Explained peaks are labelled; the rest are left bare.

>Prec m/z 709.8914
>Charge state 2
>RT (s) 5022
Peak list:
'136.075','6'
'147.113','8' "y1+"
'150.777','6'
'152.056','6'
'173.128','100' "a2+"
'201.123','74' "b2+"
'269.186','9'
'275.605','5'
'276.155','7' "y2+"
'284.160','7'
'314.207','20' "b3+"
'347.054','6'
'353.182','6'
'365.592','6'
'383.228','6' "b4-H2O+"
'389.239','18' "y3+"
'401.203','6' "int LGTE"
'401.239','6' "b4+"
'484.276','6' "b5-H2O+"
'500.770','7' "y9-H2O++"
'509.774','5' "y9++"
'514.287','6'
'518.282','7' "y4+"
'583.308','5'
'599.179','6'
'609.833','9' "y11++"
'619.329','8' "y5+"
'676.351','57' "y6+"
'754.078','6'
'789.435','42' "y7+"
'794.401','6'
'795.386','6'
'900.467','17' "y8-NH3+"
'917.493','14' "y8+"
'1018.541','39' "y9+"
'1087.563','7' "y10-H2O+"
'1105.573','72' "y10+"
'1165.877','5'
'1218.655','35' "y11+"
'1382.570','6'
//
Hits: {"SIISTQLGTELEK": 0.99}
Modifications: none; Theoretical neutral mass: 1417.7664 Da; Precursor error: +1.3 ppm; Matched intensity: 85%; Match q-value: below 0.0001; From protein: Acyl carrier protein (CHLRE_13g577100v5, Q6UKY5); Taxon: Chlamydomonas reinhardtii; Neutral mass: 1417.768 Da

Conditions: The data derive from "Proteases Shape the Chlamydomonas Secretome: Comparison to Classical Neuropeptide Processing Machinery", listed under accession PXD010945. Sample from Chlamydomonas reinhardtii. Experimental condition: material: soluble secretome of mating gametes; extract: SDS-PAGE gel slice, tryptic digest. For digestion, trypsin was used. The spectra were recorded on Orbitrap Fusion.